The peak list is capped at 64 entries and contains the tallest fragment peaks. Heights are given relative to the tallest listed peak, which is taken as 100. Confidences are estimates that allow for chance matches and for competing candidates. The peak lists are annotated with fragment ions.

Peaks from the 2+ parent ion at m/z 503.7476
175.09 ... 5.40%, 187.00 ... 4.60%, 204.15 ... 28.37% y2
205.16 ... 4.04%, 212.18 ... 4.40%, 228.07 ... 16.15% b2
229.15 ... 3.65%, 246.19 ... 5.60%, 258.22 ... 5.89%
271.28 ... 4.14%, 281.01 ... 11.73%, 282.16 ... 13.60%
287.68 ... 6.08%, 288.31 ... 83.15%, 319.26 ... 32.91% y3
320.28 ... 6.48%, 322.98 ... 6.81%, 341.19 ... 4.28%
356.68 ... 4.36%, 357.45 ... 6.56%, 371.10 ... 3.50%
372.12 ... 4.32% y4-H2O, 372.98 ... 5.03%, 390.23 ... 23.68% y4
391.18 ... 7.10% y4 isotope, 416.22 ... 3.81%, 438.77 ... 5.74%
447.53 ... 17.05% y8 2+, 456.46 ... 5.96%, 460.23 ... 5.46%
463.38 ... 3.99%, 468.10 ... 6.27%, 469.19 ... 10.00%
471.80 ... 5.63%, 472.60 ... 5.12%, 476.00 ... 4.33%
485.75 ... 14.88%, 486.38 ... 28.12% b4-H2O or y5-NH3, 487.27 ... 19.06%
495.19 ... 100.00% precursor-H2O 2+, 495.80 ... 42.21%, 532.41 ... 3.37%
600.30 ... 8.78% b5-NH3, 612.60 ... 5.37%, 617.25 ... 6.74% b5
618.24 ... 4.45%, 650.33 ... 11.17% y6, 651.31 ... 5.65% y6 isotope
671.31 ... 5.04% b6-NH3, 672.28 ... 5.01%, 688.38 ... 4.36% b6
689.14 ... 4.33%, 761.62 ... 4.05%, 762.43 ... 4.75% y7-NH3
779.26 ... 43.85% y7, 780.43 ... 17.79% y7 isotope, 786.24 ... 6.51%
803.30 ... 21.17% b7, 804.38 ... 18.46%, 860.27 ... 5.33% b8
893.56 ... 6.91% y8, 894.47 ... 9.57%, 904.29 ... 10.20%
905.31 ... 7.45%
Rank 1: LNEM(+15.99)IADGK
Confidence in the match: secure
Could also be: none
Calculated mass: 1005.4801 Da; Mass error: +0.5 ppm; Share of listed intensity explained: 50%; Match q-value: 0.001; Precursor neutral mass: 1005.481 Da

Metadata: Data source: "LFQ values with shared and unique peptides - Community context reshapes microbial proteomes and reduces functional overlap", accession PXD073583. Recorded for this sample: medium: YCFA medium. The peptides come from proteins digested with trypsin. These are CID spectra. Fragment tolerance: 0.5 m/z.